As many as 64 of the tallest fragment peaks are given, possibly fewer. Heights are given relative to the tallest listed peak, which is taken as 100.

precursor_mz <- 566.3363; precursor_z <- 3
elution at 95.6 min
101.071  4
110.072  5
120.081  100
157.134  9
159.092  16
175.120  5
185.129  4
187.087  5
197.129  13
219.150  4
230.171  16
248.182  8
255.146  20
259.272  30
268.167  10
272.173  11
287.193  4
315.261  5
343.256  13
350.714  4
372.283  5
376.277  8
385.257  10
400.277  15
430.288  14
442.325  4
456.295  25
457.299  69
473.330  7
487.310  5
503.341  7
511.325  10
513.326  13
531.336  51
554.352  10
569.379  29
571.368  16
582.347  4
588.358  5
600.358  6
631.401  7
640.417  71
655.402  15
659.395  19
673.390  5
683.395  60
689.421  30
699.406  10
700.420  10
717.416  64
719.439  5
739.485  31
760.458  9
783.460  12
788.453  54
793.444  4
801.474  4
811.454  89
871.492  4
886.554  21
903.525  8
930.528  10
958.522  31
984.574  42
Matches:
1. [+229.1629]-GIGPEQFVALALPR: 99%
Modified residues: a TMT 6/10/11-plex tag on the N-terminus
Monoisotopic mass: 1695.9875 Da
Bonds covered: 13 of 13
Source protein: Dimodular nonribosomal peptide synthase (dhbF, P45745)
Measured neutral mass: 1695.987 Da
Interpreted peaks: imm(Q) (101.07); imm(F) (120.08); internal AL-CO (157.13); y1 (175.12); internal AL (185.13); whole tag (230.17); y2-NH3 (255.15); internal IGP (268.17); y2 (272.17); b1 (287.19); a2 (372.28); y3 (385.26); b2 (400.28); y4 (456.30); b3 (457.30); b4 (554.35); y5 (569.38); y6 (640.42); a5 (655.40); b5 (683.40); y7 (739.49); a6 (783.46); b6-H2O (793.44); b6 (811.45); y8 (886.55); a7 (930.53); b7 (958.52)

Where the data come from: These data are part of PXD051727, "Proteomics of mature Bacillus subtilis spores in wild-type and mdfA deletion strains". Organism(s): Bacillus subtilis PY79. Sample details: strain: PY79; material: mature spores; extract: high pH reversed-phase peptide fraction; fraction: 7. The digestion used trypsin. Acquisition instrument: Orbitrap Fusion.